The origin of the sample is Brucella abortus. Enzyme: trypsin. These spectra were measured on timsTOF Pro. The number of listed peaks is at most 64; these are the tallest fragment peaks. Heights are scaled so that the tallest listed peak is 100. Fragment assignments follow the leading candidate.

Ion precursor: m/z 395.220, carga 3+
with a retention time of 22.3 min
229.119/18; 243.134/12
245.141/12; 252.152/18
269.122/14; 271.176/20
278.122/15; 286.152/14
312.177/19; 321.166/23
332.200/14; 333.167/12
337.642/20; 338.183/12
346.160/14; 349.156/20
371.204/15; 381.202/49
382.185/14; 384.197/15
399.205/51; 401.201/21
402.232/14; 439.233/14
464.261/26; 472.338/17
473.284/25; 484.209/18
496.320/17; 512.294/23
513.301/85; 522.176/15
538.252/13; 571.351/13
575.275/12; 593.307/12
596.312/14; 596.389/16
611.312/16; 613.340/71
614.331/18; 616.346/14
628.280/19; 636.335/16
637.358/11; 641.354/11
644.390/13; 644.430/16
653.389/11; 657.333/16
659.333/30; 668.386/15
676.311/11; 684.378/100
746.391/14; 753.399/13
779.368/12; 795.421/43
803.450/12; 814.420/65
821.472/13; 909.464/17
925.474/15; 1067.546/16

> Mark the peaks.
312.177 (y2 +HR); 399.205 (y3 +S); 512.294 (y4 +L); 613.340 (y5 +T); 684.378 (y6 +A); 381.202 (y3-18); 382.185 (y3-17); 596.312 (y5-17); 1067.546 (y10-17); 338.183 (int. LSH); 401.201 (int. TGLE); 439.233 (int. TLSH)

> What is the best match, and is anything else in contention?
VTGLEATLSHR
Conf.: 99%

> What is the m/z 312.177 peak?
For m/z 312.177, the assignment is y2: the last 2 residues (HR), charge 1+.